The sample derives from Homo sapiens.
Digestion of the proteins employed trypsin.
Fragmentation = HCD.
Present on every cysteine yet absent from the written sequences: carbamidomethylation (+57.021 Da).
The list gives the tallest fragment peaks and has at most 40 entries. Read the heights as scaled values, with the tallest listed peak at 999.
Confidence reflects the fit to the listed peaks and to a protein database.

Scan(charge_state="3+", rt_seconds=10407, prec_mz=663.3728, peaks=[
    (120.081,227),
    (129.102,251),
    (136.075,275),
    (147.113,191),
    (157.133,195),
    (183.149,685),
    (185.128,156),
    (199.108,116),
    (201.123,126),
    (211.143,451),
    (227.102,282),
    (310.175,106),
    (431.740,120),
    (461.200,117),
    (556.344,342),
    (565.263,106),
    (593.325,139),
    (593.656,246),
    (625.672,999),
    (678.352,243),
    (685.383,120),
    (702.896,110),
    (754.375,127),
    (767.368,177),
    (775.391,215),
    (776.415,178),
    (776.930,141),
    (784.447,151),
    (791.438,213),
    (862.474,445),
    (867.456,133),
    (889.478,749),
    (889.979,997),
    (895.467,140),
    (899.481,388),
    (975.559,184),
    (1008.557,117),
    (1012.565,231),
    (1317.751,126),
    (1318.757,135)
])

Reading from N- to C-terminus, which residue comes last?
Lysine, symbol K.

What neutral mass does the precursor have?
The calculation (m/z − 1.00728) × 3 returns 1987.097 Da.

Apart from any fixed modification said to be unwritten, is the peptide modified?
No, nothing to report.

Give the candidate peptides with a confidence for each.
LPPEFSPVIIKEWAAYK (0.99)

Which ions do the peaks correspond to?
m/z 625.672: y16^3
m/z 889.979: y15^2 iso1
m/z 889.478: y15^2
m/z 183.149: a2
m/z 211.143: b2
m/z 136.075: Y immonium
m/z 129.102: y1-H2O
m/z 593.656: y15^3 iso1
m/z 120.081: F immonium
m/z 147.113: y1
m/z 767.368: y6
m/z 895.467: y7
m/z 593.325: y15^3
m/z 1318.757: y11 iso1
m/z 867.456: b8
m/z 1317.751: y11
m/z 461.200: internal PEFS
m/z 1008.557: y8
m/z 702.896: y12^2
m/z 310.175: y2